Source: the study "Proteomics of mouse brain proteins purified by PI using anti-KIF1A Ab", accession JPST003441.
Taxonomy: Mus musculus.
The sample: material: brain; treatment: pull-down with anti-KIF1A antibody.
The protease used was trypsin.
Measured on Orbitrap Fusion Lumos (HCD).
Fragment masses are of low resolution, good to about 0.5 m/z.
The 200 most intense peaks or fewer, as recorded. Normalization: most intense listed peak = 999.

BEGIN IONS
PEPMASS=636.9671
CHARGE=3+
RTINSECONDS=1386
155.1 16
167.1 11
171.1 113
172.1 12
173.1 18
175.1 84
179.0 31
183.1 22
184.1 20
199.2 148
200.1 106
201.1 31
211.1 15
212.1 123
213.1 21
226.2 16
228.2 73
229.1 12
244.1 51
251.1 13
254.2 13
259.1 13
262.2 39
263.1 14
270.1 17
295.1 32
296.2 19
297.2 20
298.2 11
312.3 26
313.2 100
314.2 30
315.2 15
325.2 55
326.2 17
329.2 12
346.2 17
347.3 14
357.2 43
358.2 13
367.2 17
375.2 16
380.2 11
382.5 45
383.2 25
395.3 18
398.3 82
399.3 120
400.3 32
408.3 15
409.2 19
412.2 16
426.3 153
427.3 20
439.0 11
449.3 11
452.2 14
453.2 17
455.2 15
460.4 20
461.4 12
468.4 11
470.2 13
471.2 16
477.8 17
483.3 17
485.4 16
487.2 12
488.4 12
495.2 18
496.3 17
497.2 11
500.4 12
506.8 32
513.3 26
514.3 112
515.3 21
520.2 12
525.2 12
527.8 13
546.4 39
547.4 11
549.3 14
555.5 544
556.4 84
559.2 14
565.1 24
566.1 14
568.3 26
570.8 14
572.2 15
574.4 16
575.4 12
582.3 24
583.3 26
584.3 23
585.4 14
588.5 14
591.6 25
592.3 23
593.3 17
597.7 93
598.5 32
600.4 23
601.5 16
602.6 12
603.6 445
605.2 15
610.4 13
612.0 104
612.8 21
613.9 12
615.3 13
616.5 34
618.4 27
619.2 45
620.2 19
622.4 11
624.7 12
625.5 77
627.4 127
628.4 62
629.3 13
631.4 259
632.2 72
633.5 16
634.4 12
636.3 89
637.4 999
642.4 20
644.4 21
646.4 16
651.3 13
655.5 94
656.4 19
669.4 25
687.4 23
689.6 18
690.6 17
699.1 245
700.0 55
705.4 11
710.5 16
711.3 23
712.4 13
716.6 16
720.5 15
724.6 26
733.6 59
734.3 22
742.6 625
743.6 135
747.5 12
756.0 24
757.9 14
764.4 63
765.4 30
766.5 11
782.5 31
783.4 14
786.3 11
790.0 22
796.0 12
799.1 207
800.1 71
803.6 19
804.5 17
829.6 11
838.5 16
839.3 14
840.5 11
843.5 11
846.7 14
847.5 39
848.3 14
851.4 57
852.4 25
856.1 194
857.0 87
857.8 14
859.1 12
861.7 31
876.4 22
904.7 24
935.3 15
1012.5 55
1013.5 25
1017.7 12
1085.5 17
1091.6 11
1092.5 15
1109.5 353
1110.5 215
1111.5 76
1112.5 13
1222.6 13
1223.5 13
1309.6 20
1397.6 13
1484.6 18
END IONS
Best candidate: TPNLSSSLPC[Carboxymethyl]SHLDSHR (0.99)
PTMs: carboxymethylation on C10; Chemical formula: C78H125N25O29S; Calculated monoisotopic mass: 1907.8796 Da; Share of listed intensity explained: 50%; Backbone bonds with an ion: 15 of 16; Organism: Mus musculus; Neutral mass: 1907.879 Da
Peak labels:
ion	m/z
y1	175.1
y3	399.3
y4	514.3
y5	627.4
y6	764.4
y7	851.4
y8	1012.5
y9	1109.5
y9^2+	555.5
y10	1222.6
y10^2+	612.0
y11	1309.6
y11^2+	655.5
y12^2+	699.1
y13^2+	742.6
y14^2+	799.1
y15^2+	856.1
y16^3+	603.6
b2	199.2
b3	313.2
b4	426.3
b5	513.3
b6	600.4
b7	687.4
y13-H2O^2+	733.6
b7-H2O	669.4
a2	171.1
a4	398.3
precursor-H2O^3+	631.4
y3 isotope	400.3
b4 isotope	427.3
y4 isotope	515.3
y5 isotope	628.4
y6 isotope	765.4
y7 isotope	852.4
y8 isotope	1013.5
y9 isotope	1110.5